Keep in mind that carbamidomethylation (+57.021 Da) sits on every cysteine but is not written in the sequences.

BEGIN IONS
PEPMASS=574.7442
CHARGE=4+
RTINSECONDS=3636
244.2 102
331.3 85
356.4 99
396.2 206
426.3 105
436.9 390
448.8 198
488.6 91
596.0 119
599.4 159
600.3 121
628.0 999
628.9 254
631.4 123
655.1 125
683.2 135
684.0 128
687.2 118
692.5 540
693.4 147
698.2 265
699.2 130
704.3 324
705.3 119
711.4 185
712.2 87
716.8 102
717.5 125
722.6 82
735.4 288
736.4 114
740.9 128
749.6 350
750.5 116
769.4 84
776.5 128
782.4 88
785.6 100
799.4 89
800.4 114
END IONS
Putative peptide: WFHEQANEGYQHASMM(ox)GEK 55%; or WFHEQANEGYQHASM(ox)MGEK 45%
Neutral mass: 2294.948 Da
Fragment matches, taking the likeliest candidate: {"599.4": "y10++", "628.0": "y11++", "692.5": "y12++", "698.2": "y6+", "699.2": "y6+ isotope", "704.3": "y18+++", "749.6": "y13++", "769.4": "y7+", "782.4": "b6-NH3+", "799.4": "b6+"}

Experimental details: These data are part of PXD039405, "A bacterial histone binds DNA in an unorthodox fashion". Sample conditions: organism: Bdellovibrio bacteriovorus; material: cells; extract: sucrose gradient top fraction (soluble cytosolic proteins); method: LTQ Orbitrap Velos, CID, 120 min stepped gradient. Digestion protease: trypsin. MS/MS fragmentation: CID. Expect fragment mass errors of up to 0.5 m/z.